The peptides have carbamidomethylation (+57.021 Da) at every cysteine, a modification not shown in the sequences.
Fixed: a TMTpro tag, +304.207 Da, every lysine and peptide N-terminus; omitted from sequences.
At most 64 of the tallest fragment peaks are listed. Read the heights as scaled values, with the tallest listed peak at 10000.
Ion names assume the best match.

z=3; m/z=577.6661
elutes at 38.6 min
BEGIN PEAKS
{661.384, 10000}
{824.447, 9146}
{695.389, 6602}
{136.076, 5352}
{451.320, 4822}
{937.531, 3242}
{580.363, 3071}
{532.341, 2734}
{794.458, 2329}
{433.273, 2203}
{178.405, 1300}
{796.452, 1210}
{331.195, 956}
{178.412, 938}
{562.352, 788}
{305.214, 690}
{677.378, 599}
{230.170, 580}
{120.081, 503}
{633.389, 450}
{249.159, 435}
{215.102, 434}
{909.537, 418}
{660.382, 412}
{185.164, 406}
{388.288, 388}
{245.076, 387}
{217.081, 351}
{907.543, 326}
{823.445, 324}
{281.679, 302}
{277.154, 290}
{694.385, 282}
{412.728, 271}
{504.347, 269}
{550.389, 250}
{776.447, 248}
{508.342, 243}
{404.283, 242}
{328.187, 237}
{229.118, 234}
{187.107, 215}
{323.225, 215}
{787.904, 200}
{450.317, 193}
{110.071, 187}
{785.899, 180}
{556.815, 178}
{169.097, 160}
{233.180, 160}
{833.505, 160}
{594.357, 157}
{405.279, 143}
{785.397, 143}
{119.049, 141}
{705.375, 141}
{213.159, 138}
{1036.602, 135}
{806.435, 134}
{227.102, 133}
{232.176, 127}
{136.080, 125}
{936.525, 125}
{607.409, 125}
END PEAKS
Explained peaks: 451.320: y1 +K, 580.363: y2 +E, 695.389: y3 +N[Deamidated], 794.458: y4 +V, 907.543: y5 +L, 433.273: b1 +Q, 532.341: b2 +V, 661.384: b3 +E, 824.447: b4 +Y, 937.531: b5 +L, 1036.602: b6 +V, 562.352: y2-H2O, 281.679: y2-H2O++, 677.378: y3-H2O, 776.447: y4-H2O, 806.435: b4-H2O, 405.279: a1, 504.347: a2, 633.389: a3, 796.452: a4, 909.537: a5, 185.164: int. LV-CO, 187.107: int. VN[Deamidated]-CO, 213.159: int. LV, 215.102: int. VN[Deamidated], 217.081: int. N[Deamidated]E-CO, 229.118: int. VE, 245.076: int. N[Deamidated]E, 249.159: int. YL-CO, 277.154: int. YL, 328.187: int. LVN[Deamidated], 136.076: immonium Y, 305.214: cleaved tag
Proposed peptide: QVEYLVN[Deamidated]EK
P(correct): 99%
Modified residues: deamidation on N7 | Theoretical neutral mass: 1729.9747 Da | Cleavages seen: 8 of 8 | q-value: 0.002 | Source protein: Aspartate aminotransferase, cytoplasmic (GOT1, P17174) | Residues: 370-378 | Organism: Homo sapiens | Observed mass: 1729.976 Da | Order taken from the database: none

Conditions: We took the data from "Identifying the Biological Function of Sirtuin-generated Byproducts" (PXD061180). Sample source (organism): Homo sapiens. Conditions of this sample: strain: HCT116; material: cell lysate; extract: soluble fraction after 48-58 °C heat gradient; multiplexed treatments: water control, O-acetyl-ADP-ribose, ADP-ribose, nicotinamide, NAD, AMP (1 mM each). Digestion protease: trypsin. Instrument: Orbitrap Fusion Lumos; fragmentation: HCD.